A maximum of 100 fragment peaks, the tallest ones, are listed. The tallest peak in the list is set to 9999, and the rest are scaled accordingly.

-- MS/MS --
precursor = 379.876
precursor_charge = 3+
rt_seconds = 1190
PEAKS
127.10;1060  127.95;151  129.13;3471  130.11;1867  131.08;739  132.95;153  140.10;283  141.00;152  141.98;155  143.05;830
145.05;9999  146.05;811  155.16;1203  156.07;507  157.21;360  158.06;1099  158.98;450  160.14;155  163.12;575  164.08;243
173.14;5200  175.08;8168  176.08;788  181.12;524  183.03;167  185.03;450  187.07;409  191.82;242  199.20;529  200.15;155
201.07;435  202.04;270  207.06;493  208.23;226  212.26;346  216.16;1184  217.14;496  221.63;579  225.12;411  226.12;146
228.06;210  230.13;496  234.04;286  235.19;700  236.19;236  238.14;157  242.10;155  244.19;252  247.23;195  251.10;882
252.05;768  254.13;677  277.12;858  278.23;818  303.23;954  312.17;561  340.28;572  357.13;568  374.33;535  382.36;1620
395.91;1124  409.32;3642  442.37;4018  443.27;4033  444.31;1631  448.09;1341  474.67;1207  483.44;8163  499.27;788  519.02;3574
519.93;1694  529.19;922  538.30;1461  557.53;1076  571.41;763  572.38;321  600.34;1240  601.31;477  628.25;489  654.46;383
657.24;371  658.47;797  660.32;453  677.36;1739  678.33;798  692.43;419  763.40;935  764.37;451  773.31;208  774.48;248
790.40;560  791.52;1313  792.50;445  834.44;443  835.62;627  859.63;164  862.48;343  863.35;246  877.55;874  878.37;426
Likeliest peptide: TAASLREPHR
Match probability: 99%
Mods: none; Elemental formula: C47H80N18O15; Taxon: Mycolicibacterium smegmatis; Precursor neutral mass: 1136.606 Da; Stretches of unproven order: S4-R6
Fragment assignments: a2 145.05, b2-H2O 155.16, y1-NH3 158.06, b2 173.14, y1 175.08, a3 216.16, b3 244.19, a4 303.23, y2 312.17, y3 409.32, y7^2 448.09, y8^2 483.44, y9^2 519.02, y4 538.30, b6 600.34, b6+i 601.31, y5-NH3 677.36, y5-NH3+i 678.33

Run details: Origin (species): Mycolicibacterium smegmatis. The sample: material: whole cells; medium: Middlebrook 7H9; time: mid-exponential phase (OD600 0.8); genotype: nagA deletion mutant. Protease: trypsin. Which instrument? Orbitrap Fusion. Expect fragment mass errors of up to 0.5 m/z.